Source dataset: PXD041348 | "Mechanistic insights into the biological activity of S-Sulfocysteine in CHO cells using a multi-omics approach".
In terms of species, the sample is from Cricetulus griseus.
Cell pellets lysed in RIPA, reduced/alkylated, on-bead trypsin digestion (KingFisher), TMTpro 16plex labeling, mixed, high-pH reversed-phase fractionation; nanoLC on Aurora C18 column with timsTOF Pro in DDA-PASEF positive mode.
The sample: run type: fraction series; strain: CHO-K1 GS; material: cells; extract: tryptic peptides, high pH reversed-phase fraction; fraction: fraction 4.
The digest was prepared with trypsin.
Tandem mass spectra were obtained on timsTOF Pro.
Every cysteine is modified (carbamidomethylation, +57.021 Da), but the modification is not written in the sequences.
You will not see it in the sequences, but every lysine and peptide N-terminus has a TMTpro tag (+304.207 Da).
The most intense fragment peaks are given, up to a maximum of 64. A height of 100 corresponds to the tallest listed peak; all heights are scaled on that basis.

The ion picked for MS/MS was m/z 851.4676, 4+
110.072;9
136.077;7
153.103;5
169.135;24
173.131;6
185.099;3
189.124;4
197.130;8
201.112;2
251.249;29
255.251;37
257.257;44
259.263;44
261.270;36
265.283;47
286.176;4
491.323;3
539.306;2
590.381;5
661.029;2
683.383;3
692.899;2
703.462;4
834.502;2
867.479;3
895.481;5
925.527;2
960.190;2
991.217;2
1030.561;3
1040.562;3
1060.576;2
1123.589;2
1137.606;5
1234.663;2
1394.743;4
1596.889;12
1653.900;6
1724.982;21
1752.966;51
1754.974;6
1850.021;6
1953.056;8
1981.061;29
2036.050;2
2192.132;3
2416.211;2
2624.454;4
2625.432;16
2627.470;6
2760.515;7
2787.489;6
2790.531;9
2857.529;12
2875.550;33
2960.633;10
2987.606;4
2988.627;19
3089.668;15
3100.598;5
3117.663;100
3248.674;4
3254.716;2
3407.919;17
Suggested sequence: SVVLMSHLGRPDGVPMPDKYSLEPVA, 99%
Modifications: only the fixed ones
Molecular formula: C140[13C]14H250N34[15N]4O43S2
Calculated mass: 3401.8336 Da
Matched intensity: 51%
Bonds covered: 16 of 25
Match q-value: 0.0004
Precursor neutral mass: 3401.841 Da
Order not shown by the fragments: S1-V2, S6-R10, P11-D12, P17-K19, V25-A26
Explained peaks:
110.07,immonium H
136.08,immonium Y
189.12,y2
286.18,y3
491.32,b2
590.38,b3
661.03,b16+++
692.90,b10++
703.46,b4
834.50,b5
895.48,y14-NH3++
925.53,b15++
1030.56,b17-H2O++
1394.74,b20++
1596.89,b12
1653.90,b13
1724.98,a14
1752.97,b14
1850.02,b15
1953.06,a16
1981.06,b16
2625.43,b19
2857.53,b21-H2O
2875.55,b21
2960.63,a22
2988.63,b22
3089.67,a23
3100.60,b23-NH3
3117.66,b23